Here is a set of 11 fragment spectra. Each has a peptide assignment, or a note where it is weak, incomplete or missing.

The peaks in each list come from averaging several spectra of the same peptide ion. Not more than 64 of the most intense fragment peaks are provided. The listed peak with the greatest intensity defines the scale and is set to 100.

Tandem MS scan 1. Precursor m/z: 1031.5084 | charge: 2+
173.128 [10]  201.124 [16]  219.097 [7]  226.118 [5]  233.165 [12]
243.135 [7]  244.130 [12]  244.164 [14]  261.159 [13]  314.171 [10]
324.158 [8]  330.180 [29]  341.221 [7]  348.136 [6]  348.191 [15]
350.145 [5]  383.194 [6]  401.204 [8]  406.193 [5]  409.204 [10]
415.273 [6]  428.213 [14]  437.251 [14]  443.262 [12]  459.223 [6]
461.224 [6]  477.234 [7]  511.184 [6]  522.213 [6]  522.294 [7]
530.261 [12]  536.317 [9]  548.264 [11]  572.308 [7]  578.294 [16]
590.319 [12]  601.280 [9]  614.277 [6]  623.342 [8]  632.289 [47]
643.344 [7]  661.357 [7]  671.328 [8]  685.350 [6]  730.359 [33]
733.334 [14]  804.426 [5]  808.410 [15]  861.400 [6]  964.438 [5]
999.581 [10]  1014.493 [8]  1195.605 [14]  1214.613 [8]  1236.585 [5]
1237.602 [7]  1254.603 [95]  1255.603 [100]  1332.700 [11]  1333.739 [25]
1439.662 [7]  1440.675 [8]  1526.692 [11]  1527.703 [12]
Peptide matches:
1. TVVHVSPEMQINAAYSMGK | 0.60
Identified fragments:
a(2)	173.128
b(2)	201.124
b(4)	437.251
b(5)	536.317
b(6)	623.342
y(13)	1439.662
y(13) M+1	1440.675
y(14)	1526.692
y(14) M+1	1527.703

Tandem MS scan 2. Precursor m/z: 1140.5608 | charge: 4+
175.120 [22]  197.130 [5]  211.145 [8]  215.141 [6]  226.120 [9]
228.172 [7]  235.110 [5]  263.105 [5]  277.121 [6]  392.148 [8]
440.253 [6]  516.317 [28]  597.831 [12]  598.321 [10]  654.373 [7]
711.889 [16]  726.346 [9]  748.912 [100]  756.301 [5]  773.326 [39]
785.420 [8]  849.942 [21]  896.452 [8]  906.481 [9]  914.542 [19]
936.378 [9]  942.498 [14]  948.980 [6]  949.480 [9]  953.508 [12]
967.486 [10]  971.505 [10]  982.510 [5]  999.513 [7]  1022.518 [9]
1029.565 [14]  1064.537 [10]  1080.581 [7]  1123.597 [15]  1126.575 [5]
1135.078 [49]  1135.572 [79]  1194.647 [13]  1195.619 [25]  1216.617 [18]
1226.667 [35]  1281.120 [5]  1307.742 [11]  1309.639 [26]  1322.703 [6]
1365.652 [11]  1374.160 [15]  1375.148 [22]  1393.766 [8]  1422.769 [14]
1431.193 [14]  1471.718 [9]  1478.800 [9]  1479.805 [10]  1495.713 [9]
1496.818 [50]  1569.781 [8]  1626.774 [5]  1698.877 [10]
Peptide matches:
1. VKPIRDEDGLAIDFEIEGEYPQFGN[Deamidated]NDPRVDDLAVDLVER | 0.60
2. VKPIRDEDGLAIDFEIEGEYPQFGNN[Deamidated]DPRVDDLAVDLVER | 0.30
Identified fragments for the leading candidate:
y(1)	175.120
b(2)-17	211.145
int PQ	226.120
b(2)	228.172
int DF-28	235.110
int DF	263.105
int FE	277.121
int DFE	392.148
y(4)	516.317
b(11)^2+	597.831
b(12)^2+	654.373
b(13)^2+	711.889
int PIRDED	726.346
y(13)^2+	748.912
b(14)^2+	785.420
b(15)^2+	849.942
b(16)^2+	906.481
y(8)	914.542
y(17)^2+	949.480
b(8)	953.508
b(18)^2+	999.513
y(9)	1029.565
y(10)-18	1126.575
y(20)^2+	1135.572
b(11)	1194.647
b(12)	1307.742
y(24)-18^2+	1365.652
b(13)	1422.769
y(25)^2+	1431.193
y(13)-18	1478.800
y(13)-17	1479.805
y(26)^2+	1495.713
y(13)	1496.818
y(28)^2+	1626.774
b(15)	1698.877

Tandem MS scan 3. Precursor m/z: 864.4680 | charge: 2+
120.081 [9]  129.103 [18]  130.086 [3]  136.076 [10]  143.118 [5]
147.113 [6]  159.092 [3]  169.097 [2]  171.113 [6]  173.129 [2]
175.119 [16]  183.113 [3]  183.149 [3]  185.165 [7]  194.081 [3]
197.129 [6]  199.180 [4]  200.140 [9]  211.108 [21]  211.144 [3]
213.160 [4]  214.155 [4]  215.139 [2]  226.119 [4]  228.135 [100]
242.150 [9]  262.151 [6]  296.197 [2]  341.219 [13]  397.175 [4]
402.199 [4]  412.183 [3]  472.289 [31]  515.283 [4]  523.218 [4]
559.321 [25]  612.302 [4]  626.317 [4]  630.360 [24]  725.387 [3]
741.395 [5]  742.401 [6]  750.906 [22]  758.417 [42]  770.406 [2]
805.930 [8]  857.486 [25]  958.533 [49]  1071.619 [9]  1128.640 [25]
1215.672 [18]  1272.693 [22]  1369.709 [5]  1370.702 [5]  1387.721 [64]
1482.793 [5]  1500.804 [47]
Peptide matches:
1. VQLN[Deamidated]GSGLTVQASPLSR | 0.99
Order taken from the database: V1-Q2, P14-L15
Identified fragments:
int GL-28	143.118
int GL	171.113
y(1)	175.119
int PL-28	183.149
int LT-18	197.129
a(2)	200.140
b(2)-17	211.108
int PL	211.144
int QL-28	214.155
int LT	215.139
b(2)	228.135
int QL	242.150
y(2)	262.151
b(3)	341.219
y(4)	472.289
y(5)	559.321
y(6)	630.360
y(7)-17	741.395
a(8)	742.401
y(15)^2+	750.906
y(7)	758.417
b(8)	770.406
y(16)-18^2+	805.930
y(8)	857.486
y(9)	958.533
y(10)	1071.619
y(11)	1128.640
y(12)	1215.672
y(13)	1272.693
y(14)-18	1369.709
y(14)-17	1370.702
y(14)	1387.721
y(15)-18	1482.793
y(15)	1500.804

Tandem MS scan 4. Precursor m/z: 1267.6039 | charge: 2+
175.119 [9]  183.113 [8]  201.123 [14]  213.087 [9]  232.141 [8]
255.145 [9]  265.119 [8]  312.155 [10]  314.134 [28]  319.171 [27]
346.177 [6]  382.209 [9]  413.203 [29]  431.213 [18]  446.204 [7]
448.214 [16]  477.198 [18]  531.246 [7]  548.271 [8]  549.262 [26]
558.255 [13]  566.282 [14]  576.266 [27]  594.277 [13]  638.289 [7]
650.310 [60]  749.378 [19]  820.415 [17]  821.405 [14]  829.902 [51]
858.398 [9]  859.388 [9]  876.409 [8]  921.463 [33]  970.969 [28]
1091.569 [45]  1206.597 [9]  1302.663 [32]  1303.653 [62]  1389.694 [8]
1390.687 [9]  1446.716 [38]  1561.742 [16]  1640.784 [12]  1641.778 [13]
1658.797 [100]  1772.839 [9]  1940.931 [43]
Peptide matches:
1. VTETYPANPNGSPN[Deamidated]GITAVTTESGR | 0.80
2. VTETYPANPN[Deamidated]GSPNGITAVTTESGR | 0.20
Identified fragments for the leading candidate:
y(1)	175.119
b(2)-18	183.113
b(2)	201.123
int PN[Deamidated]	213.087
y(2)	232.141
int TY	265.119
b(3)-18	312.155
y(3)	319.171
b(4)-18	413.203
b(4)	431.213
int YPAN	446.204
y(4)	448.214
y(5)-18	531.246
y(5)	549.262
a(5)	566.282
b(5)-18	576.266
b(5)	594.277
y(6)	650.310
y(7)	749.378
y(8)	820.415
y(8) M+1	821.405
y(17)^2+	829.902
b(8)-18	858.398
b(8)-17	859.388
b(8)	876.409
y(9)	921.463
y(20)^2+	970.969
y(11)	1091.569
y(12)	1206.597
y(13)	1303.653
y(14)	1390.687
y(16)	1561.742
y(17)-18	1640.784
y(17)-17	1641.778
y(17)	1658.797
y(18)	1772.839
y(20)	1940.931

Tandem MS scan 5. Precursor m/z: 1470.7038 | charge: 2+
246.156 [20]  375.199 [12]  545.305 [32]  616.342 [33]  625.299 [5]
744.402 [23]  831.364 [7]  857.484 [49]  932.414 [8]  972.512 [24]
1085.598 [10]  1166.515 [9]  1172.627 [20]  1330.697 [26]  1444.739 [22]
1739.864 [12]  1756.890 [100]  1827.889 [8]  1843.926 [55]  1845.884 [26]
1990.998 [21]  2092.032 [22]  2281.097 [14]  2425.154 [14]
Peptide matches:
1. VGTSTAGSGMTFSPSQNGTSLDLQAGLEAR | 0.99
Order taken from the database: V1-M10, P14-Q16, G18-T19, G26-L27, A29-R30
Identified fragments:
y(2)	246.156
y(3)	375.199
y(5)	545.305
y(6)	616.342
y(7)	744.402
b(10)-18	831.364
y(8)	857.484
b(11)-18	932.414
y(9)	972.512
y(10)	1085.598
b(13)-18	1166.515
y(11)	1172.627
y(13)	1330.697
y(14)	1444.739
y(17)-17	1739.864
y(17)	1756.890
y(18)	1843.926
y(19)	1990.998
y(20)	2092.032

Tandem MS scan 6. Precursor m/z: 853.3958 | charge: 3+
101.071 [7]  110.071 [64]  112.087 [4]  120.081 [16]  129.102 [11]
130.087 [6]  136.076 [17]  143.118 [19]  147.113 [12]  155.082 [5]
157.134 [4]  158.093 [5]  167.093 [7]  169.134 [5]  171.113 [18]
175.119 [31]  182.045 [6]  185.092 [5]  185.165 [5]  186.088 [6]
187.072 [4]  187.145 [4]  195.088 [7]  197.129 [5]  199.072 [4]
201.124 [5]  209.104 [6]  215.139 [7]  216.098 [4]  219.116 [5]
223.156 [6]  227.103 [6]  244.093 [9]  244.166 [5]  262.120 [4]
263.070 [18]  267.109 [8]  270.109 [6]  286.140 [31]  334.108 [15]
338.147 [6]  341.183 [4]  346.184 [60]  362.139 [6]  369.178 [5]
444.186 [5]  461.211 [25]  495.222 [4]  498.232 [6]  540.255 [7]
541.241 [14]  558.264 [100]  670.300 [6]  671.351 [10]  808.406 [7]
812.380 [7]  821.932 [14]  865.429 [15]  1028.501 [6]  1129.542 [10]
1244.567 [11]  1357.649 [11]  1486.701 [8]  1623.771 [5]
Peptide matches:
1. VADM[Oxidation]VANFAHEIDTYGHIPN[Deamidated]GNR | 0.95
Order taken from the database: V1-A2, M4-A9, G21-N22
Identified fragments:
Imm-H	110.071
Imm-R-17	112.087
Imm-F	120.081
Imm-Y	136.076
a(2)	143.118
y(1)-17	158.093
int GH-28	167.093
b(2)	171.113
y(1)	175.119
int AN	186.088
int AD	187.072
int GH	195.088
int AH	209.104
int FA	219.116
int NF	262.120
int DM[Oxidation]	263.070
int HE	267.109
int PN[Deamidated]G	270.109
b(3)	286.140
int ADM[Oxidation]	334.108
int AHE	338.147
y(3)	346.184
int DM[Oxidation]V	362.139
b(4)-64	369.178
y(4)-17	444.186
y(4)	461.211
int HEID	495.222
y(5)-17	541.241
y(5)	558.264
y(6)	671.351
y(7)	808.406
y(14)^2+	812.380
y(8)	865.429
y(9)	1028.501
y(10)	1129.542
y(11)	1244.567
y(12)	1357.649
y(13)	1486.701

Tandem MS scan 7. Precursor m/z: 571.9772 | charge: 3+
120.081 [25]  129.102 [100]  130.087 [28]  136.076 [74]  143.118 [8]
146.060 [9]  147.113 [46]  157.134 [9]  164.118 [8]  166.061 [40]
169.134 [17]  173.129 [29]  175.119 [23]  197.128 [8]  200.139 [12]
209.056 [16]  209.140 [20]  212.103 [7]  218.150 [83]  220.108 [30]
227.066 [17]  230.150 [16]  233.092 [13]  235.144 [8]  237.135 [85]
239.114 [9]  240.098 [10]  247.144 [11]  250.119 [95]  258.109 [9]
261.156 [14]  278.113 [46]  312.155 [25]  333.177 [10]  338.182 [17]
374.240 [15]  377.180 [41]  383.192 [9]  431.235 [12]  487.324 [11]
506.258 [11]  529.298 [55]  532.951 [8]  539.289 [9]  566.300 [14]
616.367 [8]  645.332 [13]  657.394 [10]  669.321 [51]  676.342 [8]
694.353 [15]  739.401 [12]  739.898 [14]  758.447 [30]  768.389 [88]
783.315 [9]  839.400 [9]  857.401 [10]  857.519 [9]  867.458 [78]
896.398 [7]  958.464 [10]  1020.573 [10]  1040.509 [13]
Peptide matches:
1. VHTVEQYVTKPVDAK | 0.99
Order taken from the database: V1-H2, V4-Q6, Y7-V8, P11-V12
Identified fragments:
y(1)-18	129.102
y(1)-17	130.087
Imm-Y	136.076
y(1)	147.113
y(2)-18	200.139
a(2)	209.140
y(2)	218.150
b(2)	237.135
int PVD	312.155
y(3)	333.177
b(3)	338.182
int PVDA	383.192
y(5)	529.298
y(6)	657.394
b(6)-18	676.342
b(6)	694.353
y(13)^2+	739.401
y(13)^2+ M+1	739.898
y(7)	758.447
b(7)-18	839.400
y(9)	1020.573
b(9)-17	1040.509

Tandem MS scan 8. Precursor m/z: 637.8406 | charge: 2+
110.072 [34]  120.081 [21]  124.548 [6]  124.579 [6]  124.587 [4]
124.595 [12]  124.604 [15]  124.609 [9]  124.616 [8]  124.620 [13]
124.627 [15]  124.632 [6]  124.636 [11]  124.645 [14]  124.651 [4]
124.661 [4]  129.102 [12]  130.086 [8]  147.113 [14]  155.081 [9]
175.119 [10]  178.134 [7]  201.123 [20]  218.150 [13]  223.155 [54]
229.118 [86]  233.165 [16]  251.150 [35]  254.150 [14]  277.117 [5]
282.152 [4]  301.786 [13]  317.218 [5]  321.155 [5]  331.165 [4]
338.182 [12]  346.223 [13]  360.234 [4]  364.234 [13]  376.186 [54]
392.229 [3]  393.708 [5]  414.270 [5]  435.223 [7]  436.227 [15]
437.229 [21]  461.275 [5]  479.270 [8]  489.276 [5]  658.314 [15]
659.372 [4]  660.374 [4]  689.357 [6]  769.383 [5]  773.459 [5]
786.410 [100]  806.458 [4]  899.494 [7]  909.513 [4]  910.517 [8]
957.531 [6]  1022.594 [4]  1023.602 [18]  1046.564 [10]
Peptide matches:
1. VEFIPAEEGRK | 0.99
Order taken from the database: V1-E2, A6-E7, G9-R10
Identified fragments:
Imm-F	120.081
y(1)-18	129.102
y(1)-17	130.086
y(1)	147.113
a(2)	201.123
b(2)	229.118
y(3)	360.234
b(3)	376.186
y(7)^2+	393.708
y(6)	689.357
y(7)-17	769.383
b(7)	786.410
y(8)	899.494
y(9)	1046.564

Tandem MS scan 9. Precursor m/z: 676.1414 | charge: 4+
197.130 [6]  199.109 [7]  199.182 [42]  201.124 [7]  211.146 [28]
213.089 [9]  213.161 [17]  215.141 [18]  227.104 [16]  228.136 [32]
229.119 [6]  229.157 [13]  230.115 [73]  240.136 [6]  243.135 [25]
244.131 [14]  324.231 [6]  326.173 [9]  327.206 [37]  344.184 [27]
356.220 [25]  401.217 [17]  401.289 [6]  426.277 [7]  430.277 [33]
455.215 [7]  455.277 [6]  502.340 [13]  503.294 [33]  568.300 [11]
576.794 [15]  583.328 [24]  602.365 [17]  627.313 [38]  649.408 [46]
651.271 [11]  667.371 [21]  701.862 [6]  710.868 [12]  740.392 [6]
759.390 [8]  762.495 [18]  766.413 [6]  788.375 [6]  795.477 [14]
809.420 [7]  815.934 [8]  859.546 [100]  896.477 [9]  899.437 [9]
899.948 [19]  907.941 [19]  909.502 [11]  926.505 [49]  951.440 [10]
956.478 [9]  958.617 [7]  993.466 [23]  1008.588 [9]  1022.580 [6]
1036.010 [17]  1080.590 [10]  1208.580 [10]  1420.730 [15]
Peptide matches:
1. VLGSLYYRQPQDPLLVPLFTLIR | 0.99
Order taken from the database: V1-L2, G3-Q9, P10-D12, L21-R23
Identified fragments:
b(2)	213.161
int PLL	324.231
int DPL	326.173
y(3)	401.289
y(7)^2+	430.277
y(4)	502.340
y(5)	649.408
b(12)-18^2+	701.862
b(12)^2+	710.868
b(13)^2+	759.390
y(6)	762.495
b(14)^2+	815.934
y(7)	859.546
y(8)	958.617
b(9)	1080.590
b(12)	1420.730

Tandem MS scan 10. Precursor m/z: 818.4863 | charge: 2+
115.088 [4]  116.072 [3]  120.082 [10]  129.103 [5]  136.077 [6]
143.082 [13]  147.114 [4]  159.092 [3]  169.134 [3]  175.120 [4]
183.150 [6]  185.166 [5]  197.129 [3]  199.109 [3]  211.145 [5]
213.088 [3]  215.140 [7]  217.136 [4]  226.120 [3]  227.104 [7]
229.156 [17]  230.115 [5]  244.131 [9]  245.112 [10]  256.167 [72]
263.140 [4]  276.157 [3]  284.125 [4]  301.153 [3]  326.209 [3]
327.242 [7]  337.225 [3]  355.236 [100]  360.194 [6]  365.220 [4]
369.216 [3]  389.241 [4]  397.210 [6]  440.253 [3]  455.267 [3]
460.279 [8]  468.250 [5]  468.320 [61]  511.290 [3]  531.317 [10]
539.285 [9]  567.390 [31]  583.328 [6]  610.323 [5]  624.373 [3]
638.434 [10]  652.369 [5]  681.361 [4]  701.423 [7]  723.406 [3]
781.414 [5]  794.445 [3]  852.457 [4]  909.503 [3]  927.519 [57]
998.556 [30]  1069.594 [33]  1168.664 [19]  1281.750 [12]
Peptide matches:
1. VGVVLVVTLSHNSRR | 0.90
Order taken from the database: V1-V3, V7-R14
Identified fragments:
a(2)	129.103
y(1)	175.120
int TL-18	197.129
int TL	215.140
b(3)	256.167
a(4)	327.242
b(4)-18	337.225
b(4)	355.236
b(5)	468.320
b(6)	567.390
y(7)-17	852.457
y(9)	1069.594
y(10)	1168.664
y(11)	1281.750

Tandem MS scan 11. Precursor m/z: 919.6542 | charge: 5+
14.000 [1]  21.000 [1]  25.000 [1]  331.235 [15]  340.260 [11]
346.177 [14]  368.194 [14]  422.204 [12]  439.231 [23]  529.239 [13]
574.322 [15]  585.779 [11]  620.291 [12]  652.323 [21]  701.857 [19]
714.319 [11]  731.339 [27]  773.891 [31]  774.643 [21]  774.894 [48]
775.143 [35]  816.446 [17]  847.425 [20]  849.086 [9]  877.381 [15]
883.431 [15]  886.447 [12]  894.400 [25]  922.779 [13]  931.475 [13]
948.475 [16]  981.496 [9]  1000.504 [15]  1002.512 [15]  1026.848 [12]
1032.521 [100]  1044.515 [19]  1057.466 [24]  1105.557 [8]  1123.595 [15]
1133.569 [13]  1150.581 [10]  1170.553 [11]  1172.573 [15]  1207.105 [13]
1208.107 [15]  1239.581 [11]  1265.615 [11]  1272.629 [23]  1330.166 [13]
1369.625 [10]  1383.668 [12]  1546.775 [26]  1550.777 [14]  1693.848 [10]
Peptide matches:
1. VMAENSVYYLSEIPGVNAIMFGHAHAVFPGKDFADIEGADIAK | 0.90
Order taken from the database: V1-V7, S11-I13, P14-A18, G22-V27, P29-F33, I36-E37, G38-A39, I41-K43
Identified fragments:
y(3)	331.235
int PGVN	368.194
int PGVNA	439.231
y(6)	574.322
b(7)-17	714.319
b(7)	731.339
y(15)^2+	773.891
y(8)	816.446
y(16)^2+	847.425
b(8)-17	877.381
y(25)^3+	886.447
b(8)	894.400
y(9)	931.475
y(10)	1002.512
y(30)^3+	1032.521
b(9)	1057.466
y(22)^2+	1133.569
b(10)	1170.553
y(23)^2+	1207.105
b(11)-18	1239.581
y(24)^2+	1272.629
b(39)^3+	1383.668
y(15)	1546.775
y(16)	1693.848

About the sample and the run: The origin of the sample is Escherichia coli. Fragmentation by HCD.